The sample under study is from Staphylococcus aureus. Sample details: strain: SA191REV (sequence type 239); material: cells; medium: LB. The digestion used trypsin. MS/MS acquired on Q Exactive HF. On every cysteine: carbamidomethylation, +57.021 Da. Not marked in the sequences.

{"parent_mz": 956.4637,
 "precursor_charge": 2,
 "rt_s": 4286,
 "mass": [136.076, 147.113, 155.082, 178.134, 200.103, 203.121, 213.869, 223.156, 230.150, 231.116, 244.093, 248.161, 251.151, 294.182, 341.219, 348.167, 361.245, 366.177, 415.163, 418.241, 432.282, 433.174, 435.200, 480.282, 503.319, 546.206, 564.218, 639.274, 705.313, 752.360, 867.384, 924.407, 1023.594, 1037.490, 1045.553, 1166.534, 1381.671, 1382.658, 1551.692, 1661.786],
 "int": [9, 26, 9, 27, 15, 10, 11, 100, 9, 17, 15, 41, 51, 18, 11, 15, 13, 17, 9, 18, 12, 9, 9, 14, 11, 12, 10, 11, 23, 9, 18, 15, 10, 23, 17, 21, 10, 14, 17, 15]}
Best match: HIN(+0.98)SGELDGLENEAAITK
Estimated probability: 0.99
Molecular formula: C80H130N22O32
Mass error: -4.9 ppm
Bond coverage: 13 of 17
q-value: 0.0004
Ions assigned: 147.113 = y(1); 248.161 = y(2); 361.245 = y(3); 432.282 = y(4); 503.319 = y(5); 1045.553 = y(10); 1661.786 = y(16); 251.151 = b(2); 366.177 = b(3); 639.274 = b(6); 752.360 = b(7); 867.384 = b(8); 924.407 = b(9); 1037.490 = b(10); 1166.534 = b(11); 705.313 = b(13)(2+); 1551.692 = b(15); 230.150 = y(2)-H2O; 348.167 = b(3)-H2O; 435.200 = b(4)-H2O; 223.156 = a(2); 244.093 = EN internal